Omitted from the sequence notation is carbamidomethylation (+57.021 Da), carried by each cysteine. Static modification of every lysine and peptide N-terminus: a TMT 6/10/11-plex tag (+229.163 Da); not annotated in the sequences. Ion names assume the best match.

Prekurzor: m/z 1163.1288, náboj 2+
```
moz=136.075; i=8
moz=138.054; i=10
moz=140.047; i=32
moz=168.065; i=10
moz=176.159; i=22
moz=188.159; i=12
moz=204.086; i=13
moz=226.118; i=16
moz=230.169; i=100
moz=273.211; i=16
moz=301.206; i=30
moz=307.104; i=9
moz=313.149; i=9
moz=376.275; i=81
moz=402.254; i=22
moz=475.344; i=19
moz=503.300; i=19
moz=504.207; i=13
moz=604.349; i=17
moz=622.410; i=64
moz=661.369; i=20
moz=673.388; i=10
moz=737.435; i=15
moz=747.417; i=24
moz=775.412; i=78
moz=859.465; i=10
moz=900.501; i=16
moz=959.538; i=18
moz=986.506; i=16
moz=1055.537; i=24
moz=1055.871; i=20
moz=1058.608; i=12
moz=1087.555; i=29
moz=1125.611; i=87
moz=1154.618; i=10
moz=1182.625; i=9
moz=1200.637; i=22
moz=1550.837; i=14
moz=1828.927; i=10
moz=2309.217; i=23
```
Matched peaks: 136.075 immonium Y, 226.118 internal PQ, 230.169 tag ion, 273.211 a1, 301.206 b1, 313.149 internal PNT, 376.275 y1, 402.254 b2, 475.344 y2, 503.300 b3, 504.207 internal PQYD, 604.349 b4, 622.410 y3, 661.369 b5, 737.435 y4, 747.417 a6, 775.412 b6, 900.501 y5, 986.506 b8, 1087.555 b9, 1125.611 y7, 1154.618 parent-NH3 2+, 1182.625 b10-H2O, 1200.637 b10, 1550.837 y11
Proposed sequence: ATTTGNPNTLPQYDFVK - 0.99
Monoisotopic mass: 2324.2418 Da; Mass error: +0.5 ppm; Share of listed intensity explained: 76%; Protein match: Uncharacterized protein (NEMVEDRAFT_v1g203088, A7RW99); Taxon: Nematostella vectensis; Residues the ladder does not order: P7-N8, P11-Q12

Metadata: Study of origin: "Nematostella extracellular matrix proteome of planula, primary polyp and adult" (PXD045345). The origin of the sample is Nematostella vectensis. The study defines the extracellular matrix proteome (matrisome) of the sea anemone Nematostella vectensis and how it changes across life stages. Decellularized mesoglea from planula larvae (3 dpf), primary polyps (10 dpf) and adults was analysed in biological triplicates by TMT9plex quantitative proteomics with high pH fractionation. Experimental condition: material: decellularized mesoglea (extracellular matrix). For digestion, trypsin was used. MS/MS acquired on Q Exactive.